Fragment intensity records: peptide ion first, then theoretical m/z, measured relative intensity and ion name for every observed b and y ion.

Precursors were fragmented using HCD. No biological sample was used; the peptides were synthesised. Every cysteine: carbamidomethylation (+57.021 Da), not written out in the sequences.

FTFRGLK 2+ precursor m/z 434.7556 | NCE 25
147.113 396 y_1
249.123 265 b_2
260.197 27 y_2
310.698 63 y_5²⁺
317.218 41 y_3
361.221 292 y_6²⁺
473.319 64 y_4
552.293 52 b_4
609.314 63 b_5
620.388 999 y_5
721.436 759 y_6
722.398 806 b_6

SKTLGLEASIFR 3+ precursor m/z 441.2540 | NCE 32
159.095 21 b_3²⁺
175.119 268 y_1
216.134 115 b_2
218.139 24 y_3²⁺
261.655 30 y_4²⁺
317.182 42 b_3
322.187 603 y_2
418.237 29 y_7²⁺
430.266 35 b_4
435.271 361 y_3
487.287 254 b_5
522.303 999 y_4
593.341 874 y_5
600.372 209 b_6
722.383 301 y_6
729.414 106 b_7
887.483 12 b_9
892.489 48 y_8

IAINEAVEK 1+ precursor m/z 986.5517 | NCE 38
147.113 333 y_1
185.128 999 b_2
276.155 448 y_2
298.213 174 b_3
375.224 315 y_3
412.255 181 b_4
446.261 400 y_4
541.298 221 b_5
575.304 118 y_5
612.335 76 b_6
689.346 138 y_6
802.430 57 y_7

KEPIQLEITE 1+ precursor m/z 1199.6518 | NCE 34
249.108 168 y_2
258.145 489 b_2
355.198 57 b_3
362.192 65 y_3
468.282 347 b_4
491.235 42 y_4
596.340 486 b_5
604.319 37 y_5
709.424 619 b_6
732.377 109 y_6
838.467 999 b_7
942.514 362 y_8
951.551 690 b_8
1052.599 194 b_9

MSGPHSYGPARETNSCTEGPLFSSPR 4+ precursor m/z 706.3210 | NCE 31
175.119 26 y_1
219.080 20 b_2
272.172 76 y_2
276.101 6 b_3
297.156 35 y_5²⁺
353.698 7 y_6²⁺
359.204 163 y_3
402.224 365 y_7²⁺
430.735 118 y_8²⁺
446.236 657 y_4
457.875 6 b_13³⁺
493.213 6 b_10²⁺
495.256 6 y_9²⁺
495.889 34 b_14³⁺
510.213 68 b_5
524.900 84 b_15³⁺
545.780 8 y_10²⁺
571.264 18 b_11²⁺
593.304 999 y_5
597.245 49 b_6
635.785 15 b_12²⁺
669.311 11 y_12²⁺
669.318 11 y_18³⁺
673.948 12 b_19³⁺
686.309 60 b_13²⁺
706.388 321 y_6
743.331 219 b_14²⁺
743.993 5 b_21³⁺
760.308 42 b_7
786.847 215 b_15²⁺
803.441 423 y_7
817.330 36 b_8
860.462 446 y_8
866.862 179 b_16²⁺
917.386 122 b_17²⁺
981.907 154 b_18²⁺
985.420 8 b_10
989.505 112 y_9
1010.418 390 b_19²⁺
1058.944 8 b_20²⁺
1090.553 53 y_10
1115.486 49 b_21²⁺

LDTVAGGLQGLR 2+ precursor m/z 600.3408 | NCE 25
229.118 122 b_2
288.203 10 y_2
330.166 232 b_3
345.224 80 y_3
350.709 2 y_7²⁺
386.227 25 y_8²⁺
429.234 85 b_4
435.761 23 y_9²⁺
473.283 80 y_4
486.285 86 y_10²⁺
500.271 86 b_5
543.799 8 y_11²⁺
557.293 18 b_6
586.367 51 y_5
614.314 14 b_7
643.389 137 y_6
700.410 734 y_7
727.398 14 b_8
771.447 999 y_8
855.457 14 b_9
870.516 153 y_9
912.479 3 b_10
971.563 104 y_10
1025.563 5 b_11
1086.590 40 y_11

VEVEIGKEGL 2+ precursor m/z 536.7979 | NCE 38
132.102 58 y_1
189.123 15 y_2
229.118 999 b_2
318.166 27 y_3
328.187 62 b_3
446.261 137 y_4
457.229 20 b_4
471.251 7 b_9²⁺
503.282 384 y_5
616.366 226 y_6
745.409 87 y_7
844.477 69 y_8
973.520 18 y_9

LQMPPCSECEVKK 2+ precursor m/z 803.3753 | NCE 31
147.113 54 y_1
242.150 764 b_2
275.208 53 y_2
373.190 94 b_3
568.757 113 y_9²⁺
617.284 999 y_10²⁺
663.349 30 y_5
682.804 114 y_11²⁺
879.424 52 y_7
1039.455 39 y_8
1136.507 274 y_9
1233.560 677 y_10
1364.601 130 y_11

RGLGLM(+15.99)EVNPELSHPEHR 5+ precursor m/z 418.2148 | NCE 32
175.119 269 y_1
214.130 126 b_2
249.163 30 b_5²⁺
269.640 255 y_4²⁺
312.178 329 y_2
322.681 105 b_6²⁺
327.214 142 b_3
338.170 201 y_5²⁺
367.853 169 y_9³⁺
381.686 95 y_6²⁺
384.235 773 b_4
387.202 81 b_7²⁺
438.228 244 y_7²⁺
441.220 98 y_3
497.319 465 b_5
502.749 106 y_8²⁺
538.273 999 y_4
542.284 14 b_10²⁺
551.275 171 y_9²⁺
644.355 153 b_6
675.332 105 y_5
762.364 148 y_6
773.397 292 b_7
775.393 32 b_14²⁺
872.466 42 b_8
875.448 62 y_7
986.509 28 b_9
1101.544 12 y_9

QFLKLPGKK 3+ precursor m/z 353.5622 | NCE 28
147.113 175 y_1
215.145 332 y_4²⁺
271.687 30 y_5²⁺
275.208 98 y_2
276.134 32 b_2
332.229 217 y_3
335.734 66 y_6²⁺
389.218 34 b_3
392.276 71 y_7²⁺
429.282 999 y_4
456.787 28 b_8²⁺
465.810 37 y_8²⁺
542.366 177 y_5
670.461 55 y_6
783.545 9 y_7

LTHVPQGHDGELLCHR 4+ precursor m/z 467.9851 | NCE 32
175.119 338 y_1
215.139 141 b_2
236.608 100 y_3²⁺
312.178 235 y_2
349.692 82 y_5²⁺
352.198 283 b_3
435.733 194 b_8²⁺
451.266 188 b_4
472.209 999 y_3
473.558 376 y_12³⁺
500.237 101 y_8²⁺
568.767 94 y_9²⁺
585.293 373 y_4
586.278 538 b_11²⁺
597.278 137 y_10²⁺
642.820 135 b_12²⁺
661.307 97 y_11²⁺
698.377 98 y_5
709.833 520 y_12²⁺
759.368 135 y_13²⁺
884.441 135 y_7
999.468 103 y_8

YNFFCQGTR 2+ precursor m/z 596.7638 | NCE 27
175.119 57 y_1
276.167 35 y_2
278.114 909 b_2
311.142 21 y_5²⁺
333.188 194 y_3
384.677 37 y_6²⁺
425.182 224 b_3
458.211 144 y_7²⁺
461.247 206 y_4
515.232 39 y_8²⁺
572.250 18 b_4
621.277 840 y_5
732.281 8 b_5
768.346 877 y_6
860.340 4 b_6
915.414 999 y_7
1029.457 189 y_8

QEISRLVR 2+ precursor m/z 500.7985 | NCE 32
175.119 999 y_1
258.108 125 b_2
274.187 146 y_2
364.208 85 b_6²⁺
371.193 23 b_3
372.248 478 y_6²⁺
387.271 133 y_3
436.769 69 y_7²⁺
727.410 112 b_6
743.489 26 y_6
826.478 289 b_7
872.531 25 y_7